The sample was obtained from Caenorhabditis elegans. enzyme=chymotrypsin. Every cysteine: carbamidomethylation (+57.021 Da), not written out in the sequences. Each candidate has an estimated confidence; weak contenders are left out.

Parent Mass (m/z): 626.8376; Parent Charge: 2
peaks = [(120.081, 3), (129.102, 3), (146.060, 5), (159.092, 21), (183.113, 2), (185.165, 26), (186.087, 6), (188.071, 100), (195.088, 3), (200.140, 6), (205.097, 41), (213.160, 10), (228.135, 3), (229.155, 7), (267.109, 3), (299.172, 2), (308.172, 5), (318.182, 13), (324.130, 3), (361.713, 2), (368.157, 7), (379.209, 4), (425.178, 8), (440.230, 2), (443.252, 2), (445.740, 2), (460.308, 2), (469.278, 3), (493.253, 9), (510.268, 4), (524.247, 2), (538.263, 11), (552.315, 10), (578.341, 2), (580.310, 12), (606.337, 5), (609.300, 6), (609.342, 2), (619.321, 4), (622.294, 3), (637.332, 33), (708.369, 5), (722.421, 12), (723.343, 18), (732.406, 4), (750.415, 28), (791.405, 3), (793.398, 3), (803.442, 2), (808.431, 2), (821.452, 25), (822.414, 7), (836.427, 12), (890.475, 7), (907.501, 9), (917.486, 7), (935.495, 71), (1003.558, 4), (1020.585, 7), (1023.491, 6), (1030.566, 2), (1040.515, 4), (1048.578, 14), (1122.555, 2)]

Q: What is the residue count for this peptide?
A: 11 residues long.

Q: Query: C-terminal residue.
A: Tryptophan (W).

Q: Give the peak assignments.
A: y1 +W at 205.097, y2 +L at 318.182, y9 at 1040.515, b2 +IV at 213.160, b4 +TE at 443.252, b5 +H at 580.310, b6 +G at 637.332, b7 +I at 750.415, b8 +A at 821.452, b9 +N at 935.495, b10 +L at 1048.578, y7-NH3 at 793.398, y9-NH3 at 1023.491, y10-NH3 at 1122.555, b6-H2O at 619.321, b7-H2O at 732.406, b8-H2O at 803.442, b9-H2O at 917.486, b10-H2O at 1030.566, a2 at 185.165, a5 at 552.315, a7 at 722.421, a9 at 907.501, a10 at 1020.585, int. AN at 186.087, int. HG at 195.088, int. NL-CO at 200.140, int. NL at 228.135, int. EH at 267.109, int. IAN at 299.172, int. HGI at 308.172, int. EHG at 324.130, int. TEH at 368.157, int. HGIA at 379.209, int. TEHG at 425.178, imm. W at 159.092

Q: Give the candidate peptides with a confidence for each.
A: IVTEHGIANLW [0.99]

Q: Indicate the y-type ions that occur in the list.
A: y1, y2 and y9.

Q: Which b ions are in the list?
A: b2, b4, b5, b6, b7, b8, b9 and b10.